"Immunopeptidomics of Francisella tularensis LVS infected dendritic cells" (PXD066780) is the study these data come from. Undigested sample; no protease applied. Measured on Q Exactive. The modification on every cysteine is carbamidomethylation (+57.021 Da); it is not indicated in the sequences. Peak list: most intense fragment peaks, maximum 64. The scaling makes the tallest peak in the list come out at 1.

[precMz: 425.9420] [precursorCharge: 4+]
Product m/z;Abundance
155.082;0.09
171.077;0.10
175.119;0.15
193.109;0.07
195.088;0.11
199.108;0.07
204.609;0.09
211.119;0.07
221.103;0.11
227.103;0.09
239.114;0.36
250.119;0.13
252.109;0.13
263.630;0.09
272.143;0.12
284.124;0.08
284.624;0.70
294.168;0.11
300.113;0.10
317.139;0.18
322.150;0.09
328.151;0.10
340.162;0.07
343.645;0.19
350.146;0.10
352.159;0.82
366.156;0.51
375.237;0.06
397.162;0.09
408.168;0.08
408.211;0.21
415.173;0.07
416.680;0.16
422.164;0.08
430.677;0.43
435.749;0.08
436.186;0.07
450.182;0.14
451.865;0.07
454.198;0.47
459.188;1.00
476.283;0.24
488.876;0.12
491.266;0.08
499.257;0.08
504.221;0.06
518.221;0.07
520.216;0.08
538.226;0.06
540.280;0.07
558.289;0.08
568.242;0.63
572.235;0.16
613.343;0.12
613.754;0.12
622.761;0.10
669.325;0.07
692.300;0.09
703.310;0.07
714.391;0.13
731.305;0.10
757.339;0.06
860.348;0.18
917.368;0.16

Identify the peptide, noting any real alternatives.
CRHNYEGPETHTSL
Confidence: firm
Not ruled out: none

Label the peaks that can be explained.
459.188 (b7 2+), 284.624 (b4 2+), 568.242 (b4), 366.156 (b5 2+), 454.198 (b3), 430.677 (b6 2+), 239.114 (TH internal), 408.211 (RHN internal), 860.348 (b6), 317.139 (b2), 917.368 (b7), 572.235 (b9 2+), 450.182 (b7-H2O 2+), 252.109 (HN internal), 613.754 (b10-H2O 2+), 294.168 (RH internal), 221.103 (TH-H2O internal), 731.305 (b5), 622.761 (b10 2+), 328.151 (PET internal), 300.113 (b2-NH3), 322.150 (THT-H2O internal), 227.103 (PE internal), 155.082 (GP internal), 284.124 (EGP internal), 422.164 (b6-NH3 2+), 558.289 (y5), 669.325 (y6-H2O), 211.119 (TH-CO internal), 340.162 (THT internal), 199.108 (PE-CO internal), 703.310 (a5), 415.173 (HNY internal), 540.280 (y5-H2O), 436.186 (b3-H2O)

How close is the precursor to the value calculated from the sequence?
+1.0 ppm, based on a calculated m/z of 425.9416.

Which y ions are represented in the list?
y5.

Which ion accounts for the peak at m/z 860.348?
The ion at m/z 860.348 is b6, corresponding to the first 6 residues (CRHNYE), charge 1+.

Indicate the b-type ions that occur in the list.
b2, b3, b4, b5, b6, b7, b9 and b10.